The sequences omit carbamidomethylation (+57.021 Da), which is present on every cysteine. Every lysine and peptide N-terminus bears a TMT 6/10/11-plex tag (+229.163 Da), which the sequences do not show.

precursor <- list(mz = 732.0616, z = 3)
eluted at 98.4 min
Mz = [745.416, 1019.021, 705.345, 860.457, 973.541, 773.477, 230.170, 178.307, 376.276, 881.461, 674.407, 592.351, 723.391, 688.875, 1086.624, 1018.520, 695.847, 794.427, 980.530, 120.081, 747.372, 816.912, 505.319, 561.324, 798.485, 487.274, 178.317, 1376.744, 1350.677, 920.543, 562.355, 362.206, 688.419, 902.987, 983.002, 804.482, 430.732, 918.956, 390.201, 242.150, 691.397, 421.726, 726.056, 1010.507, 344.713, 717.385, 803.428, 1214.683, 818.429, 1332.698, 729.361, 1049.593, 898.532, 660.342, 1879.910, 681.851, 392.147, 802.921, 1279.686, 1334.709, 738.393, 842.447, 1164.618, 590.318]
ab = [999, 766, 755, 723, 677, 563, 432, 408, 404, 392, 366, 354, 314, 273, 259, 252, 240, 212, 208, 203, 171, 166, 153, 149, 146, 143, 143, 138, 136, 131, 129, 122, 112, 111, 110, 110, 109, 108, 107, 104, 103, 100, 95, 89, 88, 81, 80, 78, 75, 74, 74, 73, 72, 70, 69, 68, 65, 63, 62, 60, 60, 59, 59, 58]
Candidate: CTVDLPGGPLEIEWK with a sodium ion in place of a proton (+21.982 Da); the site is not settled (high, 90%)
Interpreted peaks: 376.276 y1 +K | 562.355 y2 +W | 691.397 y3 +E | 804.482 y4 +I | 1279.686 y9 | 1376.744 y10 +P | 688.875 y10^2 | 745.416 y11^2 +L | 902.987 y14^2 +TVD | 390.201 b1 +C | 590.318 b3 +TV | 705.345 b4 +D | 818.429 b5 +L | 362.206 a1 | 726.056 p-H2O^3 | 230.170 cleaved tag

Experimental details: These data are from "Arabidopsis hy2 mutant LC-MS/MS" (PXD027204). The sample under study is from Arabidopsis thaliana. Experimental condition: strain: Col-4; material: seedlings; genotype: wild type; medium: half-strength Murashige and Skoog, 1% sucrose, agar; fraction: 5. Digestion enzyme: trypsin. MS2 spectra: HCD, acquired on Orbitrap Fusion Lumos.